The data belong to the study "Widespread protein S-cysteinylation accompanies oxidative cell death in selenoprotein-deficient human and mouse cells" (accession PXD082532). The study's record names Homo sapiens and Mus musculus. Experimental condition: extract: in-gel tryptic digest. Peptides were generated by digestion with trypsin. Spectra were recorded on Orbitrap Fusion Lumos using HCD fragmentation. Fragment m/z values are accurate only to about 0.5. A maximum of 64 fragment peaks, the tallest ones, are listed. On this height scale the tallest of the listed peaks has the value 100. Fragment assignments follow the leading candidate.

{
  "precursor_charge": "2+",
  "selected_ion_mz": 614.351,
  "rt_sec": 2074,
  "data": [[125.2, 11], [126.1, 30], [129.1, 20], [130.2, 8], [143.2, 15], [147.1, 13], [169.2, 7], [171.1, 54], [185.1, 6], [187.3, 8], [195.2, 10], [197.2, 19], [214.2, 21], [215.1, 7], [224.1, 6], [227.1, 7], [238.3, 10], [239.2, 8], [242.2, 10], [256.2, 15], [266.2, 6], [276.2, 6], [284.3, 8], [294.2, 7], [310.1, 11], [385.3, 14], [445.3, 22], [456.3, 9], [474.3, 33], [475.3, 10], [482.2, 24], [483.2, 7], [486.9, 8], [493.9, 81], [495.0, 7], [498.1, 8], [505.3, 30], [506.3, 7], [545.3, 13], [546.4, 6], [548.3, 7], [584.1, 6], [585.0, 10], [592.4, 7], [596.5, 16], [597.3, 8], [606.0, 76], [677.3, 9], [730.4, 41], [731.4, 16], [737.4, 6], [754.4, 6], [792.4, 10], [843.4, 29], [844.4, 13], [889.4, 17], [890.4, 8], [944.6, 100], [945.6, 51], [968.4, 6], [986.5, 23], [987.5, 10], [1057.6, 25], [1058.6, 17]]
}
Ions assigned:
147.1: y_1
276.2: y_2
474.3: y_4
545.3: y_5
730.4: y_7
843.4: y_8
944.6: y_9
1057.6: y_10
171.1: b_1
284.3: b_2
385.3: b_3
754.4: b_7
129.1: y_1-H2O
456.3: y_4-H2O
266.2: b_2-H2O
737.4: b_7-NH3
143.2: a_1
256.2: a_2
475.3: y_4 isotope
731.4: y_7 isotope
844.4: y_8 isotope
945.6: y_9 isotope
1058.6: y_10 isotope
Proposed peptides:
1. (+42.01)-KITIGQAPTEK, probability 0.85
2. anything else, probability 0.15
Intensity explained: 46%; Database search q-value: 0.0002